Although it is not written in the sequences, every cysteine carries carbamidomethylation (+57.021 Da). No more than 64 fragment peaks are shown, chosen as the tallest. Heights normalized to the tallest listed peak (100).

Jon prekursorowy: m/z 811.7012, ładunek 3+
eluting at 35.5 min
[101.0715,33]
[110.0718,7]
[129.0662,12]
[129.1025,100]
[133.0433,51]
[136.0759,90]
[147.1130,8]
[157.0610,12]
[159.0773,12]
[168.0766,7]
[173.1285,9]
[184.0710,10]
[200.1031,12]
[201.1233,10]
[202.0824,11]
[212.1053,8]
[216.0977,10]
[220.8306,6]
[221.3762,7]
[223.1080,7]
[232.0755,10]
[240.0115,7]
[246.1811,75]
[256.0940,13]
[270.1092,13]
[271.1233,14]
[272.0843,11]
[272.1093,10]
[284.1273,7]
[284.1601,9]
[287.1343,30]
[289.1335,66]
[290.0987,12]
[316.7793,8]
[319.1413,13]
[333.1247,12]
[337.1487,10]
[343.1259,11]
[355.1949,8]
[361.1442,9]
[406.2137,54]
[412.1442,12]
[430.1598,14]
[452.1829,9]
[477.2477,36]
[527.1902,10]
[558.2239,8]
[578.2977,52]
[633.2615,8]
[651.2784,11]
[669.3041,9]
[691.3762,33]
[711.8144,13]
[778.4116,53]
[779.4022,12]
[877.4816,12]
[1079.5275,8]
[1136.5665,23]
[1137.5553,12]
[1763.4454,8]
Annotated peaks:
246.1811	y2+
406.2137	y3+
477.2477	y4+
578.2977	y5+
691.3762	y6+
778.4116	y7+
877.4816	y8+
1079.5275	y10+
1136.5665	y11+
202.0824	b3+
452.1829	b5+
651.2784	b7+
184.0710	b3-H2O+
633.2615	b7-H2O+
159.0773	AS internal
173.1285	SL-CO internal
200.1031	QA internal
201.1233	SL internal
216.0977	SQ internal
232.0755	AC internal
287.1343	SQA internal
289.1335	CK internal
290.0987	SSD internal
333.1247	TAC internal
101.0715	imm(Q)
133.0433	imm(C(cam))
136.0759	imm(Y)
Peptide: GGSYSQAASSDSAQGSDVSLTACKV [firm]
Chemical formula: C97H157N29O42S
Share of listed intensity explained: 64%
Backbone bonds with an ion: 12 of 24
Neutral mass: 2432.082 Da
Order taken from the database: G1-S3, Y4-S5, Q6-A7, A8-Q14, S16-D17, K24-V25

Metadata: The biological material was derived from Homo sapiens. The sample: strain: HCT116; material: cultured cells; extract: cytoplasmic fraction; treatment: untreated; method: shotgun LC-MS/MS, Q Exactive. The technique used to fragment the peptides was HCD.